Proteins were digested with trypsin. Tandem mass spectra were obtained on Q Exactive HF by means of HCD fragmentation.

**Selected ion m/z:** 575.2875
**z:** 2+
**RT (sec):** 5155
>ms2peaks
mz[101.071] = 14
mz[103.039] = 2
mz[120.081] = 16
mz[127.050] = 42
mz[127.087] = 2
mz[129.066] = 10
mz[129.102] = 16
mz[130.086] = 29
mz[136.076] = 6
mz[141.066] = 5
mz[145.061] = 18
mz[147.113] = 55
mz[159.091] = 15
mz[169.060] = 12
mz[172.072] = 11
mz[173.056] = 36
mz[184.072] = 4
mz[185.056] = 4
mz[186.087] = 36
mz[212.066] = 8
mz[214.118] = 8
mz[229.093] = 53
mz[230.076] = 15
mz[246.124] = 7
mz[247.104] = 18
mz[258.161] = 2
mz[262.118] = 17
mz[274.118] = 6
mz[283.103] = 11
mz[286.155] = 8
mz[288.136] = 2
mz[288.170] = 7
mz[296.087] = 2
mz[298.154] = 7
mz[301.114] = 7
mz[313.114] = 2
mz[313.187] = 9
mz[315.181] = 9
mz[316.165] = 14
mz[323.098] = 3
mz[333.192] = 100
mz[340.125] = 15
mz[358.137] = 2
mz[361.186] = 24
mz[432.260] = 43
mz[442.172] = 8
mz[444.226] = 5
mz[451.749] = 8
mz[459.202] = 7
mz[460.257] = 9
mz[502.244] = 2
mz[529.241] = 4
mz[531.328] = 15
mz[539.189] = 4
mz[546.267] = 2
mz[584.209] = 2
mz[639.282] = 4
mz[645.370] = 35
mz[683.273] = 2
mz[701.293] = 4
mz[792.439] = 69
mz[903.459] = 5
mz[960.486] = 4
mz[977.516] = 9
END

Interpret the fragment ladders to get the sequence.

The precursor sits at m/z 575.2875 with charge 2+, so the neutral mass is 1148.560 Da.

Beginning at water plus a proton (19.018), read the y ions from the C-terminus:
y1 147.113: +128.095 = K
y2 333.192: +186.079 = W
y3 432.260: +99.068 = V
y4 531.328: +99.068 = V
y5 645.370: +114.042 = N
y6 792.439: +147.069 = F
y8 977.516: +185.077 = a gap that could be A + N, or G + Q
Going from the last y ion to the whole peptide (MH+): 172.05 = a gap that could be D + G

With a proton (1.007) as the starting point, the b ladder from the N-terminus reads:
b2 173.056: +172.049 = a gap that could be D + G
b3 230.076: +57.020 = G
b4 358.137: +128.061 = Q

Together the steps give {172.049}GQFNVVWK, with each open stretch written as its mass.

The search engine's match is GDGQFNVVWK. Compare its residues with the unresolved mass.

172.049 Da is GD, whose residues add up to 172.048.
Calculated mass 1148.561 Da; observed 1148.560 Da.

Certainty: very high
Fragment assignments: imm Q (101.071) | imm F (120.081) | y1-H2O+ (129.102) | y1-NH3+ (130.086) | a2+ (145.061) | y1+ (147.113) | imm W (159.091) | b2+ (173.056) | int(GQ) (186.087) | b3-H2O+ (212.066) | int(NV) (214.118) | b3+ (230.076) | int(VW-CO) (258.161) | int(FN) (262.118) | int(VW) (286.155) | int(DGQ) (301.114) | int(NVV) (313.187) | y2-H2O+ (315.181) | y2-NH3+ (316.165) | y2+ (333.192) | b4-H2O+ (340.125) | b4+ (358.137) | int(FNV) (361.186) | y3+ (432.260) | int(FNVV) (460.257) | y4+ (531.328) | y5+ (645.370) | b7-NH3+ (701.293) | y6+ (792.439) | y8-NH3+ (960.486) | y8+ (977.516)